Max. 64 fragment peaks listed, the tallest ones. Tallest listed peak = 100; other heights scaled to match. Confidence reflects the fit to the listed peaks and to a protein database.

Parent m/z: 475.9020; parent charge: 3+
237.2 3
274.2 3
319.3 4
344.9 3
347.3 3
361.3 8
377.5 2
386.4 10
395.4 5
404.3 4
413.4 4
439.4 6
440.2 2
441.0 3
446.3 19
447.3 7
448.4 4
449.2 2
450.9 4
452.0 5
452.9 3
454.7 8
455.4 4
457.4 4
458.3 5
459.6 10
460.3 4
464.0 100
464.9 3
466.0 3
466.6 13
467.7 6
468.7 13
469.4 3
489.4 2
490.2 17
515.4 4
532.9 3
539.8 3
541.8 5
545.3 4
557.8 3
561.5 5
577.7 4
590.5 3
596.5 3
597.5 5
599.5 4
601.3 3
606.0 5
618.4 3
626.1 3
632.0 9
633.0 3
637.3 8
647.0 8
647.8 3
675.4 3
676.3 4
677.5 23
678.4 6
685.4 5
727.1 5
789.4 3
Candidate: ARPFESTFWER
Estimated confidence: secure
PTMs: none
Molecular formula: C66H92N18O18
Precursor error: +0.3 ppm
Cleavages seen: 3 of 10
Precursor neutral mass: 1424.684 Da
Order not shown by the fragments: A1-E5, S6-T7, W9-R11
Annotation: 386.4 = b7-H2O++, 446.3 = y10-H2O+++, 459.6 = b8-H2O++, 468.7 = b8++ or y7-H2O++, 490.2 = y3, 601.3 = b5, 637.3 = y4, 789.4 = b7

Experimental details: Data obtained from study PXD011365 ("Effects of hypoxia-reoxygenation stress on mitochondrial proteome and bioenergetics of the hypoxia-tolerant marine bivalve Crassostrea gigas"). Sample origin: Magallana gigas. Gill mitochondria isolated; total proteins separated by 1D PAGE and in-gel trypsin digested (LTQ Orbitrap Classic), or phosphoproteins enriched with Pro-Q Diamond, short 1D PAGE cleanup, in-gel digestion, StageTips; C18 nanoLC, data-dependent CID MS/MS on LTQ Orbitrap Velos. Sample conditions: material: gill mitochondria; extract: phosphoprotein-enriched mitochondrial proteins. Proteolysis: trypsin. Spectra were acquired by CID fragmentation. Fragment tolerance: 0.5 m/z.